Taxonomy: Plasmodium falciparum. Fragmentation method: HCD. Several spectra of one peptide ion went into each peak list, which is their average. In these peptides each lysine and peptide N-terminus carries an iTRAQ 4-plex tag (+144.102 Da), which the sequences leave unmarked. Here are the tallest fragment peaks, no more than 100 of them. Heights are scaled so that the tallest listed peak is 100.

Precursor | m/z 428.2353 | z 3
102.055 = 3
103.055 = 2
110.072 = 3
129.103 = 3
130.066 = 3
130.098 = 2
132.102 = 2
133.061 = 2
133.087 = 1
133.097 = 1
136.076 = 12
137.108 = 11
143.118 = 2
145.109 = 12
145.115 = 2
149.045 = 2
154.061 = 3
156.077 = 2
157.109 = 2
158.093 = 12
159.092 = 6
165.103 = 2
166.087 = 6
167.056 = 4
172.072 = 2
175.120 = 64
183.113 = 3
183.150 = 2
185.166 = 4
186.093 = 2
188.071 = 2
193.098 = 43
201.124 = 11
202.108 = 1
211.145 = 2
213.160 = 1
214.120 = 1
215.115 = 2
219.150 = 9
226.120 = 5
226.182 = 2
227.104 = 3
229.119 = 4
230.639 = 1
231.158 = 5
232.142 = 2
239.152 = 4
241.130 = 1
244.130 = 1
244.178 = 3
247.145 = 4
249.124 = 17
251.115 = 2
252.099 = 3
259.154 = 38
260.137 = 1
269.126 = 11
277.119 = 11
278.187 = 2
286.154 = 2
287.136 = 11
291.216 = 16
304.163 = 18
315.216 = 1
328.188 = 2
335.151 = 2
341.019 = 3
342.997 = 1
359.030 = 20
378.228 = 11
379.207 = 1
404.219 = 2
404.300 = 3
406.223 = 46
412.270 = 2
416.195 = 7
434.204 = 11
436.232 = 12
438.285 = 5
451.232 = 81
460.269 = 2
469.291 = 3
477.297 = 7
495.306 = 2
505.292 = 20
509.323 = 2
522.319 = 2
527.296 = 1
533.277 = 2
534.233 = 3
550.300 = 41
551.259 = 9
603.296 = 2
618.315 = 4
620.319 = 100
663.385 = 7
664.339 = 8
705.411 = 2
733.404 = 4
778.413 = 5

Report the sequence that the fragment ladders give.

The precursor ion at m/z 428.2353 carries charge 3+, so its neutral mass is 1281.684 Da.

The y series goes from the C-terminus, and its starting value is water plus a proton (19.018):
y1 175.120: +156.102 = R
y2 304.163: +129.043 = E
y3 451.232: +147.069 = F
y4 550.300: +99.068 = V
y5 663.385: +113.085 = L/I
y6 778.413: +115.028 = D
MH+ minus the last y ion: 504.28 = a stretch of undetermined residues

From a start of one proton (1.007), the b ions read from the N-terminal end:
b1 259.154: +258.147 = N with the terminal +144.10
b2 406.223: +147.069 = F
b3 505.292: +99.069 = V
b4 620.319: +115.027 = D
b5 733.404: +113.085 = L/I

The matched peptide is NFVDIVFER, calculated mass 1281.684 Da. The ladders do not distinguish L from I.

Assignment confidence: confident
Annotation: b4 620.319 | y3 451.232 | y1 175.120 | b2 406.223 | y4 550.300 | b1 259.154 | b3 505.292 | y2 304.163 | FE-CO internal 249.124 | whole tag 145.109 | y1-NH3 158.093 | y3-NH3 434.204 | y2-NH3 287.136 | DI-CO internal 201.124 | a2 378.228 | FE internal 277.119 | FV-CO internal 219.150 | a3 477.297 | y5 663.385 | y6 778.413 | y3^2+ 226.120 | a1 231.158 | DI internal 229.119 | FV internal 247.145 | b5 733.404 | IV-CO internal 185.166 | Imm-E 102.055 | y4-NH3 533.277 | y2-H2O 286.154 | y1-H2O 157.109 | b4-NH3 603.296 | VDI internal 328.188 | a5 705.411 | IV internal 213.160